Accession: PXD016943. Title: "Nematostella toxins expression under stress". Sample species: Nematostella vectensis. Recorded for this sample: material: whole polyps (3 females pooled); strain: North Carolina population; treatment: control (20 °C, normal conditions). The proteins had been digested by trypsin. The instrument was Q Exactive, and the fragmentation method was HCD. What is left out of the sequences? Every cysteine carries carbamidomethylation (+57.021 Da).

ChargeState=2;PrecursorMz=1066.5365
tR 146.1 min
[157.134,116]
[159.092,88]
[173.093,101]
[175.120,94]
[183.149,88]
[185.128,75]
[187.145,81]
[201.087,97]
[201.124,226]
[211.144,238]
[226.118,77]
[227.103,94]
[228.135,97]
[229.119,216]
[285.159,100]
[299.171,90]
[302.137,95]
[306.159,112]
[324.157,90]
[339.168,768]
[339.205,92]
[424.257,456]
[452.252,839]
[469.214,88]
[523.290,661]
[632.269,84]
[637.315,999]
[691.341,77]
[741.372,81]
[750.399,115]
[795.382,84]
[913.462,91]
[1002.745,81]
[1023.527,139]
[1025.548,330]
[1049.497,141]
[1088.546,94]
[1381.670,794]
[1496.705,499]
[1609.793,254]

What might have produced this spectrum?
[-17.0265]-QLNLAIDPENQYLPAYMR - near certain, 99%

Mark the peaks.
mz,ion
175.120,y1
306.159,y2
637.315,y5
750.399,y6
913.462,y7
1381.670,y11
691.341,y11++
1496.705,y12
1609.793,y13
339.168,b3
452.252,b4
523.290,b5
424.257,a4
157.134,LA-CO internal
183.149,LP-CO internal
185.128,LA internal
201.124,ID-CO internal
211.144,LP internal
227.103,PE internal
228.135,LN internal
229.119,ID internal
299.171,NLA internal
632.269,PENQY internal

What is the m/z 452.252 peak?
m/z 452.252, ion b4, the first 4 residues (QLNL), charge 1+.